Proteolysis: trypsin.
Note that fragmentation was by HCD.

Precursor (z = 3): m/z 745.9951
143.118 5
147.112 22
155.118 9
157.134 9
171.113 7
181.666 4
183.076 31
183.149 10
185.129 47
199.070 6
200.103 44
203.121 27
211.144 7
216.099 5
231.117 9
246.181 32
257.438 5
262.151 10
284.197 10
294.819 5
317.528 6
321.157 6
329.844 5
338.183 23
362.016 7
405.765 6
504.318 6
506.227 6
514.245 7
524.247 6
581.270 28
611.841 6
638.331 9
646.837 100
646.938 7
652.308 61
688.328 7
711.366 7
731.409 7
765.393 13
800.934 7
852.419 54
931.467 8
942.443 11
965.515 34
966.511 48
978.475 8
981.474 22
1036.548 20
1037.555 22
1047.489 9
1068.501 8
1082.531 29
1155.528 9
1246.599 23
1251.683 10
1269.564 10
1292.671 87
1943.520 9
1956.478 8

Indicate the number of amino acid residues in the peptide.
Peptide length = 19 residues.

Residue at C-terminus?
The residue is arginine (R).

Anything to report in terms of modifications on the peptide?
Yes - oxidation on M6.

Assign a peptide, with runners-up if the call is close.
VMEAQM[Oxidation]NFNSSESLANEYR (confidence 95%)

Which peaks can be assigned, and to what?
652.308 = y5, 852.419 = y7, 581.270 = y4, 203.121 = a2, 338.183 = y2, 981.474 = y8, 765.393 = y6, 1269.564 = y11, 231.117 = b2, 1155.528 = y10, 1068.501 = y9, 321.157 = y2-NH3

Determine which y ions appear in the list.
y2, y4, y5, y6, y7, y8, y9, y10 and y11.

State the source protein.
Uncharacterized protein (Bd3772, Q6MGZ3, Bdellovibrio bacteriovorus), residues 233 to 251.

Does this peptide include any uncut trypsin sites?
None.

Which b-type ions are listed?
b2.